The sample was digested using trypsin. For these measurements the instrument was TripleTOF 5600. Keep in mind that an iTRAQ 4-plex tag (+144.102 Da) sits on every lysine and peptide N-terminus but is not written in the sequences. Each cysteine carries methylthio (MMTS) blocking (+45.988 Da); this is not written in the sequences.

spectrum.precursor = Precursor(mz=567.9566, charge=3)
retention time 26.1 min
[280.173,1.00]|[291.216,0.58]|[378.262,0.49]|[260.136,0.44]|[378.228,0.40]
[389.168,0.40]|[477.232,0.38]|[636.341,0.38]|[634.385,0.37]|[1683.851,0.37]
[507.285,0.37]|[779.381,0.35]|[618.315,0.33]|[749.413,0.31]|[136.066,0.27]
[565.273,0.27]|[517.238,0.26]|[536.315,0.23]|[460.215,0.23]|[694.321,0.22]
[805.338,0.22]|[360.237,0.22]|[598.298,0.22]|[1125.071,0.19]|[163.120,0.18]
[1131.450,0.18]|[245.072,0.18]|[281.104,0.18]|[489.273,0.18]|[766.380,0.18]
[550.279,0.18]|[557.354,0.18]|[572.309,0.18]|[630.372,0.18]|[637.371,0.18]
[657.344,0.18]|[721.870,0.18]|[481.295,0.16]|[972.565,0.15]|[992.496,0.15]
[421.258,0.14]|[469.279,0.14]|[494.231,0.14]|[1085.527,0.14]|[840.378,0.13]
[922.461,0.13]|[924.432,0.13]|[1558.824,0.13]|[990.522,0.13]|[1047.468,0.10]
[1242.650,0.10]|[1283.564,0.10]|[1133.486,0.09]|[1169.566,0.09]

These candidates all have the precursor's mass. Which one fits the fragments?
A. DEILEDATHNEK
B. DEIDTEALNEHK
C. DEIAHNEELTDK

Selected: C, DEIAHNEELTDK. For the b and y ions, the match counts are 4 for A, 4 for B and 10 for C.

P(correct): 90%
Other possibilities: DEIAHNELETDK (5%)
Identified fragments under the best match:
291.22  y1
507.29  y3
749.41  y5
992.50  y7
565.27  y8^2
657.34  y10^2
721.87  y11^2
260.14  b1
477.23  b7^2
598.30  b9^2
489.27  y3-H2O